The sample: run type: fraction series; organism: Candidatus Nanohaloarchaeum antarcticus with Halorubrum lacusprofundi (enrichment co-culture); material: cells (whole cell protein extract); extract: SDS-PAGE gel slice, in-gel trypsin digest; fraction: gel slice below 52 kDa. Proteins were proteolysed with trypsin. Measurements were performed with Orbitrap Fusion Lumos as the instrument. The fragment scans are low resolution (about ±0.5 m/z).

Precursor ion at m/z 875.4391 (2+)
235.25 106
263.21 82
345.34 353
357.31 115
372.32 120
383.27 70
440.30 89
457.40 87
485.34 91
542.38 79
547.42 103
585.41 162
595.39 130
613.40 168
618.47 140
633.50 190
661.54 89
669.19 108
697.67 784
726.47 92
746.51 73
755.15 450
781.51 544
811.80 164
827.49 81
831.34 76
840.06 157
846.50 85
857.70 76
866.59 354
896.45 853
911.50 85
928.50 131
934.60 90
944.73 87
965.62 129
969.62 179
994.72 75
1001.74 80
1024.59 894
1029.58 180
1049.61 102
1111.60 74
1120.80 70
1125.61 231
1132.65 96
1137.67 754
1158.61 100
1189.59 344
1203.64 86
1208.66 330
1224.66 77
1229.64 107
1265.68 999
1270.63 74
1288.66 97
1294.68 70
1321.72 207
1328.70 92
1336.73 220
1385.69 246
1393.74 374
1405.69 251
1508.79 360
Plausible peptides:
1) AGIDGAGALKDYASDLGR (confidence 99%)
Modified residues: none
Calculated mass: 1748.8693 Da
Error: -3.2 ppm
Bond coverage: 14 of 17
Order not shown by the fragments: S14-D15, L16-R18
Interpreted peaks:
* 345.34 = y3
* 547.42 = y5
* 618.47 = y6
* 781.51 = y7
* 896.45 = y8
* 1024.59 = y9
* 1137.67 = y10
* 1208.66 = y11
* 1265.68 = y12
* 633.50 = y12++
* 1336.73 = y13
* 669.19 = y13++
* 1393.74 = y14
* 697.67 = y14++
* 1508.79 = y15
* 755.15 = y15++
* 811.80 = y16++
* 840.06 = y17++
* 357.31 = b4
* 485.34 = b6
* 542.38 = b7
* 613.40 = b8
* 726.47 = b9
* 969.62 = b11
* 1132.65 = b12
* 1203.64 = b13
* 1405.69 = b15
* 595.39 = b8-H2O
* 585.41 = a8
* 866.59 = p-H2O++